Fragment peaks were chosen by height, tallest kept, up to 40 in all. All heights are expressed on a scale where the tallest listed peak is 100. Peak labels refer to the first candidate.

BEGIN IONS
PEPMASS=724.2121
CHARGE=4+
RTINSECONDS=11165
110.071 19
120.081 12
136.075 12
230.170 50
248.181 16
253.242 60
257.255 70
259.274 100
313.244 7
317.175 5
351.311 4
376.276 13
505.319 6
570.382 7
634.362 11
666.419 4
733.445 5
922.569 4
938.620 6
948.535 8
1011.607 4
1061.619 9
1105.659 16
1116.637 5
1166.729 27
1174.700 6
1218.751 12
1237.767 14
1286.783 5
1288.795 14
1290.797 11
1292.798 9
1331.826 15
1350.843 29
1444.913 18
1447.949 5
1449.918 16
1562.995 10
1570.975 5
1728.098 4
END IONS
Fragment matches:
y1	376.28
y2	505.32
y3	634.36
y5	1105.66
y6	1218.75
y7	1331.83
y7++	666.42
y8	1444.91
y11	1728.10
b4	938.62
b6	1166.73
b7	1237.77
b8	1350.84
b9	1449.92
b10	1563.00
immonium H	110.07
whole tag	230.17
Leading candidate: [+229.1629]-TK[+229.1629]HLLDALVLLINK[+229.1629]EEK[+229.1629] (prob. 99%)
Mods: a TMT 6/10/11-plex tag on the N-terminus, a TMT 6/10/11-plex tag on K2, a TMT 6/10/11-plex tag on K14 and a TMT 6/10/11-plex tag on K17 | Formula: C122[13C]16H237N27[15N]4O34 | Precursor error: +0.2 ppm | Explained intensity: 41% | Source protein: Cofilin (MGAL_10B014486, A0A8B6CVU1) | Residues: 26-42 | Measured neutral mass: 2892.819 Da | Residues the ladder does not order: T1-L4, L5-D6, N13-K14

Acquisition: Sample species: Mytilus galloprovincialis. Recorded for this sample: run type: fraction series; material: gills; mixed conditions: control, solvent control (acetone) and TDCPP 10 µg/L at 7 and 28 days; extract: high pH reversed-phase peptide fraction; fraction: fraction 8. Proteolysis was carried out with trypsin. Analysis was carried out on LTQ Orbitrap Elite.